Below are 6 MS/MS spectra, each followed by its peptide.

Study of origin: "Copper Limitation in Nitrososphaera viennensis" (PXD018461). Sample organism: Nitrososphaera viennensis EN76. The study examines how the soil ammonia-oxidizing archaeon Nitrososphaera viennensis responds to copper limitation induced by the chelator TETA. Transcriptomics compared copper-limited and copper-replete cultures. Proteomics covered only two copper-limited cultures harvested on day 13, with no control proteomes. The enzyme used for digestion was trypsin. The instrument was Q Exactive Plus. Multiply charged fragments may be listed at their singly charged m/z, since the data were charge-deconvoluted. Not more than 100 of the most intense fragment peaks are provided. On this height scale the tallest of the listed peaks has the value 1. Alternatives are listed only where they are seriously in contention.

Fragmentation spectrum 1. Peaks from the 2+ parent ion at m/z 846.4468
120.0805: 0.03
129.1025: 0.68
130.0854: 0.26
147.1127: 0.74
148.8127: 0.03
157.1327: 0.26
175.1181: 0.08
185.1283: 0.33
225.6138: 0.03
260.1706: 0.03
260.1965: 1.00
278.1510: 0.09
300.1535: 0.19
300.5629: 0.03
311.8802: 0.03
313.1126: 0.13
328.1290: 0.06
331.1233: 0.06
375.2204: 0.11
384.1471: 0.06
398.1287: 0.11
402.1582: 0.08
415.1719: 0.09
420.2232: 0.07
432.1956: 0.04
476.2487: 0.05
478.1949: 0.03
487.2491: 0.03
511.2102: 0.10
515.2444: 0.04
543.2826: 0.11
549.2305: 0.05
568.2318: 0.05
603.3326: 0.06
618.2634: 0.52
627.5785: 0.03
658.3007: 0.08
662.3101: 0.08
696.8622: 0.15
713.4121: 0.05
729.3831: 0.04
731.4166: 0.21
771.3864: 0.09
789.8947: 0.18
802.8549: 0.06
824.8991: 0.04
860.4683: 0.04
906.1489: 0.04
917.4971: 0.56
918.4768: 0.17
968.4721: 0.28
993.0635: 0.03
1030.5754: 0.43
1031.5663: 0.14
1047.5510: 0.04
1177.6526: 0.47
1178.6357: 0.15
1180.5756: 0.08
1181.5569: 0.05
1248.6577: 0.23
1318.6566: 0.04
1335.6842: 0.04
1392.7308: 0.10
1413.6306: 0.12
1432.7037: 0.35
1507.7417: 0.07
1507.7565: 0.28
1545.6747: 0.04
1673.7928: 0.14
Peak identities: y1 +K = 147.1127, y2 +I = 260.1965, y3 +D = 375.2204, y5 +LD = 603.3326, y6 +K = 731.4166, y7 +E = 860.4683, y8 +G = 917.4971, y9 +L = 1030.5754, y10 +F = 1177.6526, y13 +GSA = 1392.7308, y13(2+) = 696.8622, y14 +D = 1507.7565, y15(2+) +A = 789.8947, b2 +IA = 185.1283, b3 +D = 300.1535, b6 +GSA = 515.2444, b7 +F = 662.3101, b14 = 1432.7037, y1-18 = 129.1025, y1-17 = 130.0854, y6-18 = 713.4121, a2 = 157.1327, a6 = 487.2491, internal ADGS = 331.1233, imm. F = 120.0805
Putative IDs:
1. IADGSAFLGEKLDDIK: 99%
Mods: none
Calculated monoisotopic mass: 1690.8778 Da
Protein: DNA-directed RNA polymerase subunit beta (rpoB, A0A060HG39)
Observed mass: 1690.879 Da
Stretches of unproven order: G4-A6, L12-D13

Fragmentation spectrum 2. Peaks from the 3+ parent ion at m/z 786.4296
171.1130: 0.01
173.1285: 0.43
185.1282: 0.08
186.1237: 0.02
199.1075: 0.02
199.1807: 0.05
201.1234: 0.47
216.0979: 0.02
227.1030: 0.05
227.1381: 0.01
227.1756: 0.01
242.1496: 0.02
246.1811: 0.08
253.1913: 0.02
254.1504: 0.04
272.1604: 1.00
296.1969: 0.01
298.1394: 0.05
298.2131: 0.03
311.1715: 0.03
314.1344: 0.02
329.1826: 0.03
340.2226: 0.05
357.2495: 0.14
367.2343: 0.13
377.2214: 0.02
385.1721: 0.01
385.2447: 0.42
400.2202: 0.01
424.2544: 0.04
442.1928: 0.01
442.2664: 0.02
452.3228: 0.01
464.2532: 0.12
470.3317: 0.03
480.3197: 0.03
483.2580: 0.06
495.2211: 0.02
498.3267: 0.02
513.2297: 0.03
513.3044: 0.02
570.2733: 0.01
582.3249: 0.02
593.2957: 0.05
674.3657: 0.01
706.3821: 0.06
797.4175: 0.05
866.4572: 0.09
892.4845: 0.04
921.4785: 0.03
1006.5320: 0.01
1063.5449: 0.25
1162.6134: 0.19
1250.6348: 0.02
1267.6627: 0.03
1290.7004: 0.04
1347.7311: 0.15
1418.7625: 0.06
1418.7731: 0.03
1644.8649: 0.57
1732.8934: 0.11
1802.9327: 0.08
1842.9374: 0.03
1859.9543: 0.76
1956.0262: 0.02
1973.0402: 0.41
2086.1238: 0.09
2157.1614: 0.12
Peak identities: y2 +VK = 246.1811, y3 +M = 377.2214, y4 +S = 464.2532, y5 +E = 593.2957, y6 +L = 706.3821, y8 +SV = 892.4845, y9 +N = 1006.5320, y10 +G = 1063.5449, y11 +V = 1162.6134, y12 +K = 1290.7004, y13 +G = 1347.7311, y13(2+) = 674.3657, y14 +A = 1418.7625, y16 +PE = 1644.8649, y17(2+) +S = 866.4572, y18 +A = 1802.9327, y19 +G = 1859.9543, y20 +I = 1973.0402, y21 +L = 2086.1238, y22 +A = 2157.1614, b2 +SI = 201.1234, b3 +A = 272.1604, b4 +L = 385.2447, b5 +I = 498.3267, y19-17 = 1842.9374, y19-18(2+) = 921.4785, y20-17 = 1956.0262, b3-18 = 254.1504, b4-18 = 367.2343, b5-18 = 480.3197, a2 = 173.1285, a4 = 357.2495, a5 = 470.3317, internal IG = 171.1130, internal IA = 185.1282, internal GK = 186.1237, internal PE-28 = 199.1075, internal LI-28 = 199.1807, internal GAS = 216.0979, internal PE = 227.1030, internal LI = 227.1756, internal IGA = 242.1496, internal PEA = 298.1394, internal IAL = 298.2131, internal SPE = 314.1344, internal IGAS = 329.1826, internal ASPE = 385.1721, internal PEAGK = 483.2580, internal PEAGKV = 582.3249
Putative IDs:
1. SIALIGASPEAGKVGNSVLESMVK: 99%
Mods: none
Calculated monoisotopic mass: 2356.2672 Da
Protein: CoA-binding protein (NVIE_003120, A0A060HMT2)
Observed mass: 2356.267 Da
Stretches of unproven order: S1-I2, P9-E10, S17-V18, V23-K24

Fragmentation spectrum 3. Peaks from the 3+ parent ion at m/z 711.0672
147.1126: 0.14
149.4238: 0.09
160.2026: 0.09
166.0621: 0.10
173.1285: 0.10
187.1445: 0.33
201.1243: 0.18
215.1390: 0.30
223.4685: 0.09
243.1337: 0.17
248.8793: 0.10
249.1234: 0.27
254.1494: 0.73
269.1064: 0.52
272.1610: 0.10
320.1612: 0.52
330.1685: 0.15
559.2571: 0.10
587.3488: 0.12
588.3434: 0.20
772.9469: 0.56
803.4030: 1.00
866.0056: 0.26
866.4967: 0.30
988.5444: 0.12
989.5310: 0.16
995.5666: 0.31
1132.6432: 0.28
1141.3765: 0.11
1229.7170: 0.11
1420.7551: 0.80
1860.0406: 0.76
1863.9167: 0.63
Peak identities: y1 +K = 147.1126, y9 = 995.5666, y10 +H = 1132.6432, y14(2+) = 772.9469, y16(2+) +SV = 866.0056, y17 +E = 1860.0406, b3 +ASL = 272.1610, y2-17 = 201.1243, b3-18 = 254.1494, internal SLE = 330.1685
Putative IDs:
1. ASLESVTVIVHGKVHENLAK: 90%
Mods: none
Calculated monoisotopic mass: 2130.1797 Da
Protein: Uncharacterized protein (NVIE_014250, A0A060HK41)
Observed mass: 2130.180 Da
Stretches of unproven order: A1-L3, S5-V6, T7-V10, G12-A19

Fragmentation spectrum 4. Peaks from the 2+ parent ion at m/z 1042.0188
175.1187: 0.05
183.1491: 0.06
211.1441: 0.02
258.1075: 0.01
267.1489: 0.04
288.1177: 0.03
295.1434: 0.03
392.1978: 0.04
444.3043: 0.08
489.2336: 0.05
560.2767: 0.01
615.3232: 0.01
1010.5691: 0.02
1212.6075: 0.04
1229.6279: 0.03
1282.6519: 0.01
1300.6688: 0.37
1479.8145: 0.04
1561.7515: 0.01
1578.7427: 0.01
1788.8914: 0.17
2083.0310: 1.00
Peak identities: y1 +R = 175.1187, y3 +RI = 444.3043, y10 = 1229.6279, y10(2+) = 615.3232, y11 +A = 1300.6688, y13 +YD = 1578.7427, y15 +PI = 1788.8914, b2 +FF = 295.1434, b3 +P = 392.1978, y10-17 = 1212.6075, y11-18 = 1282.6519, a2 = 267.1489, precursor = 2083.0310, internal PI-28 = 183.1491, internal PI = 211.1441, internal PIYD = 489.2336
Putative IDs:
1. FFPIYDAPAEEMLDRIR: 90%
Mods: none
Calculated monoisotopic mass: 2082.0244 Da
Protein: Uncharacterized protein (NVIE_012550, A0A060HIZ1)
Observed mass: 2082.023 Da
Stretches of unproven order: Y5-D6, P8-D14, R15-I16

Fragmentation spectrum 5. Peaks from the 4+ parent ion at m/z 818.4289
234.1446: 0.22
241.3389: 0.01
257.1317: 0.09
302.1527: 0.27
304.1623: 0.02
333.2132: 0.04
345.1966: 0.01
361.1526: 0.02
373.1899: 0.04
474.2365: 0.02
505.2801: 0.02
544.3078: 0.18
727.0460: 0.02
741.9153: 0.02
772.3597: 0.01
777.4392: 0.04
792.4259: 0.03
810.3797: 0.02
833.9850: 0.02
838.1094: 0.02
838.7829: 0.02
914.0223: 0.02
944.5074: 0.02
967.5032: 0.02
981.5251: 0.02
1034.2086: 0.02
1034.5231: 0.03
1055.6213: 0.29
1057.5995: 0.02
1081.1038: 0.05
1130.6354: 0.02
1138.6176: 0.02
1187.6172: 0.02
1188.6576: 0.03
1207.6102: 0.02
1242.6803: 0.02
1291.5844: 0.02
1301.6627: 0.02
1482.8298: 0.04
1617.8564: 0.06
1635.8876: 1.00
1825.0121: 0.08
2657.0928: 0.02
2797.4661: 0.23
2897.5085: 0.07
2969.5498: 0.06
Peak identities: y2 +SK = 234.1446, y3 +V = 333.2132, y5 +PN = 544.3078, y9 = 1055.6213, y14 = 1482.8298, y14(2+) = 741.9153, y15(2+) +A = 777.4392, y16(2+) +L = 833.9850, y18 +GT = 1825.0121, y23(3+) = 792.4259, y24(3+) +H = 838.1094, y27 +GVE = 2797.4661, y29 +AT = 2969.5498, y30(3+) +M = 1034.2086, b3 +GIM = 302.1527, b4 +A = 373.1899, b5 +T = 474.2365, a4 = 345.1966, internal MATG = 361.1526
Putative IDs:
1. GIMATGVEHTNPTHGTLAGAIADERLLPNVSK: 90%
Mods: none
Calculated monoisotopic mass: 3269.6827 Da
Protein: Radical SAM domain protein (NVIE_028400, A0A060HKS1)
Observed mass: 3269.686 Da
Stretches of unproven order: G1-I2, G6-E8, T10-H14, G15-T16, G19-D23, E24-L27, P28-N29, S31-K32

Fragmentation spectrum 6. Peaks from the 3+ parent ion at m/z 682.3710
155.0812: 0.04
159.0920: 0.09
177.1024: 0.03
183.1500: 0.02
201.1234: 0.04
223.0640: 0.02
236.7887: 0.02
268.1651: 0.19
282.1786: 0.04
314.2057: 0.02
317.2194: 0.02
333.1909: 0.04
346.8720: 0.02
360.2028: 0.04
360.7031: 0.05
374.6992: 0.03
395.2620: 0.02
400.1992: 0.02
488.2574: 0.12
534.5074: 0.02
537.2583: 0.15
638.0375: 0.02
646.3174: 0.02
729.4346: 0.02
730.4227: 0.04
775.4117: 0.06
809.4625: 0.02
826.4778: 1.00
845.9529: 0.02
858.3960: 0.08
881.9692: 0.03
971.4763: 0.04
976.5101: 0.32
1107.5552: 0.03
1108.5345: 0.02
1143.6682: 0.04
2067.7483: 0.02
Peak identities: y7 = 729.4346, y8 +P = 826.4778, b3 +HYV = 400.1992, b4 +H = 537.2583, b8(2+) = 488.2574, internal PG = 155.0812, internal IPG = 268.1651
Putative IDs:
1. HYVHPLLDMIPGLAELAR: 90%
Mods: none
Calculated monoisotopic mass: 2044.0928 Da
Protein: Isoleucine--tRNA ligase (ileS, A0A060HNV1)
Observed mass: 2044.091 Da
Stretches of unproven order: H1-V3, P5-D8, M9-I10, G12-R18